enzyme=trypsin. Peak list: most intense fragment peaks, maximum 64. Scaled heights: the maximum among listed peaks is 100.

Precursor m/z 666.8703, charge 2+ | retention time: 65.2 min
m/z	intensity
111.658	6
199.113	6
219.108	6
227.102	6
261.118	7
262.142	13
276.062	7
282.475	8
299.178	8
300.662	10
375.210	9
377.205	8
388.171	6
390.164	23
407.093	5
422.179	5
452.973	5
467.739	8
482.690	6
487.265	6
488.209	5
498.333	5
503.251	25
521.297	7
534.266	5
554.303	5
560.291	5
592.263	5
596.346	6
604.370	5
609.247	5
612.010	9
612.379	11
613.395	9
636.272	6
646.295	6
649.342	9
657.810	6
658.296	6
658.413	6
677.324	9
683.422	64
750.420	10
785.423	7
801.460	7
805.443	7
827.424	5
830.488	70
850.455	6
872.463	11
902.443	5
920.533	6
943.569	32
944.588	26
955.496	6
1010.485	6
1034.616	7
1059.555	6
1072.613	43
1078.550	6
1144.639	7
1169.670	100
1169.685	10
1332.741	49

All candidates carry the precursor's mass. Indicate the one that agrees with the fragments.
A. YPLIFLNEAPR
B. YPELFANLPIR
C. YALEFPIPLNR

Choice B (YPELFANLPIR). How many b and y ions match? 3 for A, 10 for B and 2 for C.

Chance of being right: 0.99
Explained peaks:
internal PE	227.10
b2+	261.12
b3+	390.16
y4+	498.33
b4+	503.25
y5+	612.38
y6+	683.42
y7+	830.49
y8+	943.57
y9+	1072.61
y10+	1169.67